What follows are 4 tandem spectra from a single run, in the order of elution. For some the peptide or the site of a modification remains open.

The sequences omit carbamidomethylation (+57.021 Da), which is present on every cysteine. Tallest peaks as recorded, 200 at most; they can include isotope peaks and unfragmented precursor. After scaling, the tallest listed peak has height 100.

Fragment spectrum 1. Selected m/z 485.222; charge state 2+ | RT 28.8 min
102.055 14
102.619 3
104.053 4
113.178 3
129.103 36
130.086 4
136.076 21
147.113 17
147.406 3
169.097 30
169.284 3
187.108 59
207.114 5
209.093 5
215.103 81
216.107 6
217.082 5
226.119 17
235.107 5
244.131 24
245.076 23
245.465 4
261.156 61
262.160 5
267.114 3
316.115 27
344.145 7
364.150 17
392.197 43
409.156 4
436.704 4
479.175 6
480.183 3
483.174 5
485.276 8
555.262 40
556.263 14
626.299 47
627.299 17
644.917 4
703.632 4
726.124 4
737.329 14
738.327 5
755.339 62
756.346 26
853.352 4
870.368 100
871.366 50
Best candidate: VDEAYMNK (almost certain, 99%)
Cleavages seen: 7 of 7; Protein: Keratin, type II cytoskeletal 8 (KRT8, P05787); Species: Homo sapiens; Order not shown by the fragments: none
Peak annotations:
y7	870.368
b2	215.103
y6	755.339
y2	261.156
a2	187.108
y7 isotope	871.366
y5	626.299
y3	392.197
y4	555.262
y1-H2O	129.103
internal-DEA	316.115
y6 isotope	756.346
y2-NH3	244.131
internal-DE	245.076
Imm-Y	136.076
y1	147.113
internal-EAY	364.150
y5 isotope	627.299
Imm-E	102.055
y4 isotope	556.263
y6-H2O	737.329
b3	344.145
b2 isotope	216.107
internal-DEAY	479.175
internal-AY	235.107
internal-DE-CO	217.082
internal-AY-CO	207.114
y2 isotope	262.160
y6-H2O isotope	738.327
internal-YMN	409.156
y1-NH3	130.086
Imm-M	104.053

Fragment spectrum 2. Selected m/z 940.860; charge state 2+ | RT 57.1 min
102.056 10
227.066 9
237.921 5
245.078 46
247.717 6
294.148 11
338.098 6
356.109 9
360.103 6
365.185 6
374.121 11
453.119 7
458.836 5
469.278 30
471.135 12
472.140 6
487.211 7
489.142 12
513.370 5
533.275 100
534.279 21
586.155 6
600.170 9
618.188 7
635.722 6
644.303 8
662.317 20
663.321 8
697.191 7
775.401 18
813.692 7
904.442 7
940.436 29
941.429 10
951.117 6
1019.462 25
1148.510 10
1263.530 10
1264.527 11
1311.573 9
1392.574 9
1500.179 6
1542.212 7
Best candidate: EDEDEDEDEIEPAAM(+15.99)K (highly likely, 90%)
Cleavages seen: 12 of 15; Protein: Nucleolin (NCL, P19338); Species: Homo sapiens; Order not shown by the fragments: E1-D2, P12-A13, M15-K16
Peak annotations:
y5	533.275
b2	245.078
y5-CH4SO	469.278
y9	1019.462
y5 isotope	534.279
y6	662.317
y7	775.401
b4	489.142
b4-H2O	471.135
b3	374.121
y2	294.148
y11 isotope	1264.527
y11	1263.530
a1	102.056
y10	1148.510
b3-H2O	356.109
b5-H2O	600.170
y12	1392.574
b2-H2O	227.066
y6-H2O	644.303
y6 isotope	663.321
b5	618.188
y8	904.442
y3	365.185
b4-H2O isotope	472.140
internal-DED	360.103

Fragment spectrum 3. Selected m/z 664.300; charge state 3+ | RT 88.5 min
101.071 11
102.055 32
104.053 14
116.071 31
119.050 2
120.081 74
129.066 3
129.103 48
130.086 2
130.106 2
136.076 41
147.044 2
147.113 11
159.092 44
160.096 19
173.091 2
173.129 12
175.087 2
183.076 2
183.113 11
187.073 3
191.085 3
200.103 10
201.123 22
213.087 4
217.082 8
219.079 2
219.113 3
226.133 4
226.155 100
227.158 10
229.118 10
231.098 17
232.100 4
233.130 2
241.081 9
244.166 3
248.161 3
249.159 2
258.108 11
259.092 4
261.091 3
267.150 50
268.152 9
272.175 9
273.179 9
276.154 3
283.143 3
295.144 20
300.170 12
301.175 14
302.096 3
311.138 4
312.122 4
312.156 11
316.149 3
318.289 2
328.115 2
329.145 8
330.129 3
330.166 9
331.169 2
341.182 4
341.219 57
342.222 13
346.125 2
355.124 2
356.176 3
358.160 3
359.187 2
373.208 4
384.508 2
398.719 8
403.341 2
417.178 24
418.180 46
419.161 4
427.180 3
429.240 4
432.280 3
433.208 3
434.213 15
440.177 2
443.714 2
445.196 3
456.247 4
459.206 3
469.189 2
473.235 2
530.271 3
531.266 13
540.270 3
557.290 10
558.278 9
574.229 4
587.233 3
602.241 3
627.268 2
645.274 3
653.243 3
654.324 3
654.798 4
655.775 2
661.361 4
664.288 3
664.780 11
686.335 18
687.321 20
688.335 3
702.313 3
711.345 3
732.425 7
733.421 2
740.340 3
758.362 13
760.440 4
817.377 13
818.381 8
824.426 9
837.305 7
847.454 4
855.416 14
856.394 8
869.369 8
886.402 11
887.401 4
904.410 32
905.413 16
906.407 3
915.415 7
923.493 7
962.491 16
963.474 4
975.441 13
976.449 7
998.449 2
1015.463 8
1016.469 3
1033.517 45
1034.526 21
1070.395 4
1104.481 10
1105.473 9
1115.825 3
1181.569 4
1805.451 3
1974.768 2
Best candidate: LSEVEEAQEASMETDPKP as its M+1 isotope (about even, 45%) or LSEVEEAQ(+0.98)EASMETDPKP (about even, 45%)
Either deamidation, or the instrument picked a heavier isotope.
Protein: THO complex subunit 7 (THOC7, Q6I9Y2); Species: Homo sapiens
Peak annotations for the leading candidate:
y2-H2O	226.155
y3	341.219
Imm-E	102.055
y8	904.410
y1	116.071
b2	201.123
b6	687.321
y6	686.335
y8 isotope	905.413
Imm-M	104.053
b7	758.362
y9	975.441
y7	817.377
y3 isotope	342.222
a2	173.129
Imm-Q	101.071
b3-H2O	312.156
b2-H2O	183.113
y2-H2O isotope	227.158
y10	1104.481
y5	557.290
b3	330.166
b5	558.278
y7 isotope	818.381
b9	1015.463
internal-EAQ	329.145
y9 isotope	976.449
b4	429.240
internal-DPK	341.182
y4	456.247
internal-EEA-H2O	312.122
internal-EASM	419.161
internal-EAQ-H2O	311.138
internal-SEV	316.149
internal-SEVE	445.196
internal-EEA	330.129
b5-H2O	540.270
b9 isotope	1016.469
y2	244.166
b7-H2O	740.340
internal-EVE	358.160
internal-ETD	346.125
internal-ETD-H2O	328.115
b3 isotope	331.169

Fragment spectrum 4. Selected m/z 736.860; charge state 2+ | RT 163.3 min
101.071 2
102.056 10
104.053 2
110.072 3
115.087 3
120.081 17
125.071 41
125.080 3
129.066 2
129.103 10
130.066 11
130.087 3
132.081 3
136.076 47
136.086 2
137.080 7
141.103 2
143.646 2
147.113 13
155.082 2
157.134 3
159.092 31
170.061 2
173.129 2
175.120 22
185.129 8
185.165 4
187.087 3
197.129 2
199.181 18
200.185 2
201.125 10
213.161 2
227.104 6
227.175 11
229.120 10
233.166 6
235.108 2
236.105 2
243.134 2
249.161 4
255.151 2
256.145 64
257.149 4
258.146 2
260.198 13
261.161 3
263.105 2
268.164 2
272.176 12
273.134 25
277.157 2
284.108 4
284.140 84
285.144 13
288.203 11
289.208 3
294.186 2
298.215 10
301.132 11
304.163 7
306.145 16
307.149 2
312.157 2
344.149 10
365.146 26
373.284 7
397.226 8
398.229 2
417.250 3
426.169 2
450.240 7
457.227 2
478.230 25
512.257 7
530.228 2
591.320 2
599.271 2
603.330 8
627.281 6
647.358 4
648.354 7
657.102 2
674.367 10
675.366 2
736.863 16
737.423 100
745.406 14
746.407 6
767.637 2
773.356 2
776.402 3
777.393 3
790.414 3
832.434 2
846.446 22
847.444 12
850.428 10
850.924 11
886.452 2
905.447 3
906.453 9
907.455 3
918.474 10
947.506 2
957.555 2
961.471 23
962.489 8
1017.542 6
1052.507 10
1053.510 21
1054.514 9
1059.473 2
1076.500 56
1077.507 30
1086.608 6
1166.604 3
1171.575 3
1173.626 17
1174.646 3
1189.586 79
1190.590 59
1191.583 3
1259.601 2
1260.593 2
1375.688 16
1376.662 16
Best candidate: PWLDDTAAWIER (almost certain, 99%)
Cleavages seen: 11 of 11; Protein: U4/U6.U5 tri-snRNP-associated protein 1 (SART1, O43290); Species: Homo sapiens; Order not shown by the fragments: none
Peak annotations:
b2	284.140
y10	1189.586
a2	256.145
y10 isotope	1190.590
y9	1076.500
Imm-W	159.092
y9 isotope	1077.507
y8	961.471
y7	846.446
y1	175.120
y11	1375.688
p^2	736.863
y6	745.406
b2 isotope	285.144
y7 isotope	847.444
internal-LDD	344.149
y5	674.367
internal-LD-CO	201.125
Imm-E	102.056
internal-LD	229.120
b3	397.226
y4	603.330
b4	512.257
y2	304.163
b5	627.281
y6 isotope	746.407
a2 isotope	257.149
y10 2nd isotope	1191.583
y10-H2O	1171.575
y3	417.250
b3 isotope	398.229
y5 isotope	675.366
y9-NH3	1059.473
internal-IE	243.134
internal-WLDD	530.228

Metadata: The sample was obtained from Homo sapiens. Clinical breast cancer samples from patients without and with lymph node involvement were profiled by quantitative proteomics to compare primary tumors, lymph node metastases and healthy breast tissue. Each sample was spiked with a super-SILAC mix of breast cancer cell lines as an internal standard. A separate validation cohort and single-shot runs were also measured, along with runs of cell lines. The sample: strain: MCF7; material: cell line. Fragmentation | HCD.